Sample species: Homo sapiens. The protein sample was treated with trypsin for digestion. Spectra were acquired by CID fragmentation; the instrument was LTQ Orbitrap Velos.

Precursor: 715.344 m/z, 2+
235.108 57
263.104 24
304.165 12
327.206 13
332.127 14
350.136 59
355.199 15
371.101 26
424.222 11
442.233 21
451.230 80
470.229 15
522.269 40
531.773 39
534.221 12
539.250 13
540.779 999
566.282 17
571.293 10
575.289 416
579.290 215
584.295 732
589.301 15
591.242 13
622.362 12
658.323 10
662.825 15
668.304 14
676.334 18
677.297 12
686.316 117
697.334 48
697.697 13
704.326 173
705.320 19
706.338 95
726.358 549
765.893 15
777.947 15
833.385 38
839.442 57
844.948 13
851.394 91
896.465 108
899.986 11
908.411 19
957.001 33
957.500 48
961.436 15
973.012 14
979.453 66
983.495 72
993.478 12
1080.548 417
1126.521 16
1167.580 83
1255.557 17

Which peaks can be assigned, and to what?
  304.17 y(2) +Q(+0.98)R
  451.23 y(3) +F
  522.27 y(4) +A
  579.29 y(5) +G
  726.36 y(6) +F
  839.44 y(7) +I
  896.47 y(8) +G
  983.50 y(9) +S
  1080.55 y(10) +P
  540.78 y(10)++
  1167.58 y(11) +S
  584.30 y(11)++
  263.10 b(2) +DF
  350.14 b(3) +S
  534.22 b(5) +PS
  591.24 b(6) +G
  704.33 b(7) +I
  851.39 b(8) +F
  908.41 b(9) +G
  979.45 b(10) +A
  1126.52 b(11) +F
  1255.56 b(12) +Q(+0.98)
  531.77 y(10)-H2O++
  575.29 y(11)-H2O++
  332.13 b(3)-H2O
  686.32 b(7)-H2O
  833.39 b(8)-H2O
  961.44 b(10)-H2O
  235.11 a(2)
  676.33 a(7)
  706.34 p-H2O++
  355.20 internal-PSGI

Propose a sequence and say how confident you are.
DFSPSGIFGAFQ(+0.98)R (0.99)

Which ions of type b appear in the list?
b2, b3, b5, b6, b7, b8, b9, b10, b11 and b12.

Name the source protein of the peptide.
ATP synthase F(0) complex subunit f, mitochondrial (ATP5MF, P56134), residues 34 to 46.